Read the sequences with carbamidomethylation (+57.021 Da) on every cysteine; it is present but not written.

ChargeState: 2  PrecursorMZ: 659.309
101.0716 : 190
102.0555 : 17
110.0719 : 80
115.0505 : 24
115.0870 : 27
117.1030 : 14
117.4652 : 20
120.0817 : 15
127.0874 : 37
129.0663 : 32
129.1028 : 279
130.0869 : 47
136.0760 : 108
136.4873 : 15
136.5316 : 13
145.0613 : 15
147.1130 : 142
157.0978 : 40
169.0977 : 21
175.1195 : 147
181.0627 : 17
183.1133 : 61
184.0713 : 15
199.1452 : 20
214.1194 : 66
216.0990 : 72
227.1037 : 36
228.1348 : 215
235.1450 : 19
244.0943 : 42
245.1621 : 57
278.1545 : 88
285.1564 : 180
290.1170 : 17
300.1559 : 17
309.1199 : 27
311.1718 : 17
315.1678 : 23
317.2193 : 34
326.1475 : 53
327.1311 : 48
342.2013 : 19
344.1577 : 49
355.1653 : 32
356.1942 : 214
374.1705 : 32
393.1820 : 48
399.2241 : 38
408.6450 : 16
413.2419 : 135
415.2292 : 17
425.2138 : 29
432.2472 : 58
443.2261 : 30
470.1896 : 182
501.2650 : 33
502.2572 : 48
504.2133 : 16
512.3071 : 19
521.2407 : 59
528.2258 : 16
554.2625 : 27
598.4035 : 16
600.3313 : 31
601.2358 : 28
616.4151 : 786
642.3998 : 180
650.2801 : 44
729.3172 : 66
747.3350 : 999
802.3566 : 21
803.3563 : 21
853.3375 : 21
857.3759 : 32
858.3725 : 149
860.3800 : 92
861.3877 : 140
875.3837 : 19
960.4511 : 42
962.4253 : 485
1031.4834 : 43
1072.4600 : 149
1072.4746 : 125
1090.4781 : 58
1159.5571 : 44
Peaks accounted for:
147.1130,y1 +K
278.1545,y2 +M
393.1820,y3 +D
521.2407,y4 +Q
650.2801,y5 +E
747.3350,y6 +P
374.1705,y6++
875.3837,y7 +Q
962.4253,y8 +S
1090.4781,y9 +Q
129.0663,b2 +AG
228.1348,b3 +V
356.1942,b4 +Q
443.2261,b5 +S
129.1028,y1-H2O
130.0869,y1-NH3
504.2133,y4-NH3
729.3172,y6-H2O
857.3759,y7-H2O
858.3725,y7-NH3
1072.4746,y9-H2O
425.2138,b5-H2O
554.2625,b6-NH3
101.0716,a2
415.2292,a5
157.0978,internal-GV
216.0990,internal-QS
227.1037,internal-PE
244.0943,internal-QD
285.1564,internal-GVQ
315.1678,internal-VQS
326.1475,internal-QSQ-H2O
344.1577,internal-QSQ
470.1896,internal-PEQD
102.0555,Imm-E
Sequences that fit: {"AGVQSQPEQDMK": "firm, 99%"}
Formula: C53H88N16O21S
Monoisotopic mass: 1316.6031 Da

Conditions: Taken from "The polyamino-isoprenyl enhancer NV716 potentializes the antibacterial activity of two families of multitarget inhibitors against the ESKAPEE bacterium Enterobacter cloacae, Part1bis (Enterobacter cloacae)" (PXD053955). The sample material stems from Enterobacter cloacae. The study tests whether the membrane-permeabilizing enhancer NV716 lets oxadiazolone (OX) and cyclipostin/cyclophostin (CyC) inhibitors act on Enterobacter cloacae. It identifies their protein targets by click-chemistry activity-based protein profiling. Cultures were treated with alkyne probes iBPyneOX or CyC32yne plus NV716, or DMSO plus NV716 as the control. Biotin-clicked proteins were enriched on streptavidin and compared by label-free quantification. The sample: strain: ATCC 23355; material: cell lysate; extract: streptavidin enrichment of click-labelled proteins. Digest: trypsin. Instrument | Q Exactive Plus. The peak lists were processed by MaxQuant, which moves fragments of known charge to their 1+ m/z.